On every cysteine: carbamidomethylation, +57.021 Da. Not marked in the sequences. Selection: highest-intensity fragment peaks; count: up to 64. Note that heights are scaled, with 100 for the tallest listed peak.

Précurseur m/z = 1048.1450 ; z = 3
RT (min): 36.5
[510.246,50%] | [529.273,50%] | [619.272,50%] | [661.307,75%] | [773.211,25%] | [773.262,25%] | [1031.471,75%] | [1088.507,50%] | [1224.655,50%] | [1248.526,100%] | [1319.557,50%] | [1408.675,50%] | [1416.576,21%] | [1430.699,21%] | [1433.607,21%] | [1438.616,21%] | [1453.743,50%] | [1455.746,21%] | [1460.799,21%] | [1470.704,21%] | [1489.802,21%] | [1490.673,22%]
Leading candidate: DGQLKTFEDFGGIVMANACGPCIGQWDR - 0.90
Precursor mass error: +0.8 ppm | Bonds covered: 7 of 27 | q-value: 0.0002
Fragment assignments: 661.307 -> y5; 1031.471 -> y8; 1088.507 -> y9; 1248.526 -> y10; 1319.557 -> y11; 1433.607 -> y12; 1408.675 -> b13; 1416.576 -> y12-NH3

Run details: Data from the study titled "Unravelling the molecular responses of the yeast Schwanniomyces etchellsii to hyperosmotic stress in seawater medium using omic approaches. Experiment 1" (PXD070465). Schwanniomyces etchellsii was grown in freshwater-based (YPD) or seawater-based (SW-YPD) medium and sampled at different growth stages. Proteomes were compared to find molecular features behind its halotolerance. Experimental condition: organism: Schwanniomyces etchellsii; strain: CECT 11406; material: yeast cells. Proteolysis was carried out with trypsin. Source instrument: TripleTOF 6600+.